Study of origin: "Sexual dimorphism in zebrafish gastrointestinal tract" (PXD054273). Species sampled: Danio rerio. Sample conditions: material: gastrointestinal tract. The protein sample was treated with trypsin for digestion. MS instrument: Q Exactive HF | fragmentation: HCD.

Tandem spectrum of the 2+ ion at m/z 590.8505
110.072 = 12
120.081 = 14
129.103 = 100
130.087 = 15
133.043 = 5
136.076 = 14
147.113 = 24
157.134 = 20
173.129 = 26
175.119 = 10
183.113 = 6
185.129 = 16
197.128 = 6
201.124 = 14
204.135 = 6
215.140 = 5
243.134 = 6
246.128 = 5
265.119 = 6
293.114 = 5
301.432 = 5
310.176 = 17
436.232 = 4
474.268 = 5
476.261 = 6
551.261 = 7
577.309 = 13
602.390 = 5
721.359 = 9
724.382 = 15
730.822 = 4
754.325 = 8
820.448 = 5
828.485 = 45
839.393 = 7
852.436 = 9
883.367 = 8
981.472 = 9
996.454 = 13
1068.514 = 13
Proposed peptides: {"[Gln->pyro-Glu]-QIKPEIQTLK": "probable, 90%"}
Mods: cyclisation to pyroglutamate on the N-terminus
Molecular formula: C54H93N13O16
Calculated mass: 1179.6863 Da
Bond coverage: 4 of 9
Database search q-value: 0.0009
Protein: Proteasome activator complex subunit 1 (psme1, Q9PTH5)
Neutral mass: 1179.686 Da
Order not shown by the fragments: Q1-K3, P4-E5, I6-Q7, T8-L9
Annotation: y_1 at 147.113, y_5 at 602.390, y_7 at 828.485, b_7 at 820.448, y_1-H2O at 129.103, y_1-NH3 at 130.087, a_2 at 197.128